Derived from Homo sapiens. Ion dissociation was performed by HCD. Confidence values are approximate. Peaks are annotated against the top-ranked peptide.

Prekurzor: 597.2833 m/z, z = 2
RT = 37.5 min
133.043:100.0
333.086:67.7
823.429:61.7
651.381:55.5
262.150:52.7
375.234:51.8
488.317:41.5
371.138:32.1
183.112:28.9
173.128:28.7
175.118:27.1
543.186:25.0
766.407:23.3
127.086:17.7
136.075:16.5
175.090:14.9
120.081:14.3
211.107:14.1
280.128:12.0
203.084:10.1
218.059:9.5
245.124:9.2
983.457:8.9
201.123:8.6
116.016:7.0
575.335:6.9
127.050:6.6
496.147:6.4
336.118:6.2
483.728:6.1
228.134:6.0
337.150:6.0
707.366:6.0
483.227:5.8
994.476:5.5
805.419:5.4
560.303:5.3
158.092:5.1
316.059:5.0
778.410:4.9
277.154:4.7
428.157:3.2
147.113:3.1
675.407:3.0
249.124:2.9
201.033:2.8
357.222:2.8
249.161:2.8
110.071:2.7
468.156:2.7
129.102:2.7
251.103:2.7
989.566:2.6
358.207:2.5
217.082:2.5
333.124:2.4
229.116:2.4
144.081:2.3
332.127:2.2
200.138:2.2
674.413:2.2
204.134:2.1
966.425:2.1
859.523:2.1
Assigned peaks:
175.118: y1 +R
262.150: y2 +S
375.234: y3 +L
488.317: y4 +L
651.381: y5 +Y
766.407: y6 +D
823.429: y7 +G
983.457: y8 +C[Carbamidomethyl]
211.107: b2 +[Gln->pyro-Glu]-QV
371.138: b3 +C[Carbamidomethyl]
428.157: b4 +G
543.186: b5 +D
158.092: y1-NH3
245.124: y2-NH3
357.222: y3-H2O
358.207: y3-NH3
805.419: y7-H2O
966.425: y8-NH3
483.227: y8-H2O^2+
183.112: a2
218.059: int C[Carbamidomethyl]G
249.161: int YL-CO
277.154: int YL
333.086: int C[Carbamidomethyl]GD
336.118: int GDY
496.147: int C[Carbamidomethyl]GDY
133.043: imm C(cam)
136.075: imm Y
483.728: y8-H2O^2+ isotope
Plausible peptides: {"[Gln->pyro-Glu]-QVC[Carbamidomethyl]GDYLLSR": 0.99}
Molecular formula: C51H80N14O17S; Calculated mass: 1192.5547 Da; Precursor error: -2.2 ppm; From protein: Influenza virus NS1A-binding protein (IVNS1ABP, Q9Y6Y0); Neutral mass: 1192.552 Da; Residues whose order the peaks leave open: Q1-V2
Probable co-eluting peptide: SLSEAFENLGK (2+, m/z 597.80): y1 147.113, b2 201.123, y2 204.134, y5 560.303, y6 707.366, y7 778.410, y9 994.476